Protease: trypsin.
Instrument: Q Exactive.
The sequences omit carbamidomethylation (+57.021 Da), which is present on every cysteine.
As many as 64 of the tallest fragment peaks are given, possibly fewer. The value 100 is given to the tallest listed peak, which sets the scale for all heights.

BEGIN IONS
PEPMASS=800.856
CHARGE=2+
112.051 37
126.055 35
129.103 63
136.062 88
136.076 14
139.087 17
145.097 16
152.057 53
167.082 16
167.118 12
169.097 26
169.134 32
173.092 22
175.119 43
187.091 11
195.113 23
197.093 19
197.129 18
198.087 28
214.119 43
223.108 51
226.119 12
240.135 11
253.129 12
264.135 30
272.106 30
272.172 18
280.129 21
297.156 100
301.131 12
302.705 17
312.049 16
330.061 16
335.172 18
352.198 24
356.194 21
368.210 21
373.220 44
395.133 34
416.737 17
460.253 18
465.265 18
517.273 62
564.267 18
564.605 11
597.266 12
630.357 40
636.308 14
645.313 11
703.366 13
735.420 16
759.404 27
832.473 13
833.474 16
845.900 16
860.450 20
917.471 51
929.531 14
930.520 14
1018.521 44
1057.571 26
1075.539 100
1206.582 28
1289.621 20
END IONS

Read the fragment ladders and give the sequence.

For precursor m/z 800.856 and charge 2+: neutral mass 1599.697 Da.

Reading from the C-terminal end, the y series starts at water plus a proton (19.018):
y1 175.119: +156.101 = R
y3 373.220: +198.101 = a gap consistent with P + T
y4 460.253: +87.033 = S
y5 517.273: +57.020 = G
y6 630.357: +113.084 = L/I
y7 759.404: +129.047 = E
y8 860.450: +101.046 = T
y9 917.471: +57.021 = G
y10 1018.521: +101.050 = T
y11 1075.539: +57.018 = G
y12 1206.582: +131.043 = M
Step from the final y ion to the whole peptide (MH+): 394.12 = an unassigned stretch

b ions in order from the N-terminus, measured from a proton (1.007):
b2 214.119: +213.112 = a gap consistent with G + R, or N + V
b3 395.133: +181.014 = T(+79.97)

These singly charged ions give only part of the sequence: (213.112 Da)T[Phospho]MGTGTELGS(198.101 Da)R. L = Leu or Ile.

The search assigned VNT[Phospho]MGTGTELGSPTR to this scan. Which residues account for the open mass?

The gap of 213.112 is VN, calculated 213.111.
The gap of 198.101 is PT, calculated 198.100.
Peptide mass: 1599.696 Da (calculated).

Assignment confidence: 99%
Peak identities: y1 at 175.12, b2-17 at 197.09, b2 at 214.12, b3-98 at 297.16, y3-17 at 356.19, y3 at 373.22, b3 at 395.13, y4 at 460.25, y5 at 517.27, y6 at 630.36, y13-98^2 at 645.31, y7 at 759.40, y8 at 860.45, y9 at 917.47, y10 at 1018.52, y11 at 1075.54, y12 at 1206.58, y13-98 at 1289.62